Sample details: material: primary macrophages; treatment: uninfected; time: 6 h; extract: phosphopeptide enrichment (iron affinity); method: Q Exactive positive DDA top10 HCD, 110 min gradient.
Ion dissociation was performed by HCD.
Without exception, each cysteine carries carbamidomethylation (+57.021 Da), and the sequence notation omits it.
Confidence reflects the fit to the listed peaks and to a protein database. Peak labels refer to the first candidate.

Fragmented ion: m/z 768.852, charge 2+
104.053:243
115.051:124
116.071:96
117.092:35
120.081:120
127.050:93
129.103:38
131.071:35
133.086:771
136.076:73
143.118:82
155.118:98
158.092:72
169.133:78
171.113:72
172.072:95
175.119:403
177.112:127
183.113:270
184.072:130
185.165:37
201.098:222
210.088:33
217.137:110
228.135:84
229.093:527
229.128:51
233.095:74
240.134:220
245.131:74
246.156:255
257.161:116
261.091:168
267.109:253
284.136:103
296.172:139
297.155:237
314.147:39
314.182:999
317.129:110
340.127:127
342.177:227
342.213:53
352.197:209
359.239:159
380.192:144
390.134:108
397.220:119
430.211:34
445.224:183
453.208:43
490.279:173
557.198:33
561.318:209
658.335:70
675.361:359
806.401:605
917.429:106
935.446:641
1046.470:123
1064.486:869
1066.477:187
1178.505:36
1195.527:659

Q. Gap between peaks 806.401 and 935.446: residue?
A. Between the peaks lies a gap of 129.045, matching glutamate (E), for which the residue mass is 129.043.

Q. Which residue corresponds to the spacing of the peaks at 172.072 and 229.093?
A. Gap of 57.021 observed, consistent with residue mass 57.021 for glycine (G).

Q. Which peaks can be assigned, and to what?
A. 104.053 [immonium M], 115.051 [b2], 143.118 [internal GL-28], 158.092 [y1-17], 171.113 [internal GL], 172.072 [b3], 175.119 [y1], 201.098 [a4], 217.137 [internal LM-28], 228.135 [internal GGL], 229.093 [b4], 229.128 [y2-17], 233.095 [internal ME-28], 245.131 [internal LM], 246.156 [y2], 261.091 [internal ME], 314.182 [a5], 317.129 [internal MNA], 342.177 [b5], 342.213 [y3-17], 359.239 [y3], 390.134 [internal MEE], 430.211 [internal NAML], 490.279 [y4], 561.318 [y5], 658.335 [y6-17], 675.361 [y6], 806.401 [y7], 917.429 [y8-18], 935.446 [y8], 1046.470 [y9-18], 1064.486 [y9], 1178.505 [y10-17], 1195.527 [y10]

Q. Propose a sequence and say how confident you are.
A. GGGGLMEEMNAMLAR (prob. 99%)